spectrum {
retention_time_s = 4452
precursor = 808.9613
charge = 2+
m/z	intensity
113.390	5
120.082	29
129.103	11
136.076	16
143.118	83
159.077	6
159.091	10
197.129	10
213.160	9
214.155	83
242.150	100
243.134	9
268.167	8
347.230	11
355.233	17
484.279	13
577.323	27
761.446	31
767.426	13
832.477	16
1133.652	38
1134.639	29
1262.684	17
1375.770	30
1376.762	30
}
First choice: (cam)-LALESTLAAITESLK
Match probability: 70%
Lower-ranked matches: anything else, probability 30%
Observed mass: 1615.908 Da
Peak identities:
b2 242.150
a1 143.118
a2 214.155
y11 1133.652
y7 761.446
y13 13C 1376.762
y13 1375.770
y5 577.323
b3 355.233
y12 1262.684
y8 832.477
b4 484.279
b7-H2O 767.426
y1-H2O 129.103
y3 347.230
int. LE 243.134

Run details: The digesting enzyme was trypsin. Instrument: Q Exactive HF; fragmentation: HCD.